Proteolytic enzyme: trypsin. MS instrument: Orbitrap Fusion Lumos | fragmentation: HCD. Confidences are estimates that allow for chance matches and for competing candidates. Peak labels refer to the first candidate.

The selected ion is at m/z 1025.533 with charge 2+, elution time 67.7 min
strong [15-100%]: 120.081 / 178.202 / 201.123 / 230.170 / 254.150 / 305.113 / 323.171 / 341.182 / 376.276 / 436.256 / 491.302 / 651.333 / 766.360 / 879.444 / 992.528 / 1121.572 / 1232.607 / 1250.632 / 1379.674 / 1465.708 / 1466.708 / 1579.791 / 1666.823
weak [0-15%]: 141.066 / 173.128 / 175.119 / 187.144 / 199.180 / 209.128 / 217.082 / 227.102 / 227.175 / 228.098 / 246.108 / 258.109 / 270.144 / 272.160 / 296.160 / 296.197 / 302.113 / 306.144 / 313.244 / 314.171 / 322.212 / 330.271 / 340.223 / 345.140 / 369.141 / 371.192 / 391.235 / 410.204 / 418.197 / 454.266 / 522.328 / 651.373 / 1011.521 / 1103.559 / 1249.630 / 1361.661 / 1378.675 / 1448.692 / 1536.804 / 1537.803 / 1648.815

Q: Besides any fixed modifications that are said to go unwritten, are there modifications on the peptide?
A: Yes, specifically carbamidomethylation on C14 and a TMT 6/10/11-plex tag on K16.

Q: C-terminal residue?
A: That is lysine (K).

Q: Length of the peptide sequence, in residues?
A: 16 residues long.

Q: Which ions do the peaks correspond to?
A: 376.276 = y1+, 491.302 = y2+, 651.333 = y3+, 766.360 = y4+, 879.444 = y5+, 992.528 = y6+, 1121.572 = y7+, 1249.630 = y8+, 1378.675 = y9+, 1465.708 = y10+, 272.160 = b3+, 1103.559 = y7-H2O+, 1232.607 = y8-NH3+, 141.066 = b2-H2O+, 254.150 = b3-H2O+, 454.266 = b5-H2O+, 173.128 = internal LS-CO, 199.180 = internal LL-CO, 201.123 = internal LS, 217.082 = internal SE, 227.175 = internal LL, 258.109 = internal EQ, 345.140 = internal SEQ, 371.192 = internal QEL, 230.170 = whole tag, 1379.674 = y9+ iso1

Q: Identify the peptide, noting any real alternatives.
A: GTLLSLSEQELLDC[Carbamidomethyl]DK[TMT6plex]
Estimated confidence: 0.99

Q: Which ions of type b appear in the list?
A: b3.

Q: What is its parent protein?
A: Cathepsin F (Ctsf, Q9R013), residues 291 to 306.

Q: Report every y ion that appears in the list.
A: y1, y2, y3, y4, y5, y6, y7, y8, y9 and y10.

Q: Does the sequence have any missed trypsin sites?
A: No missed cleavages.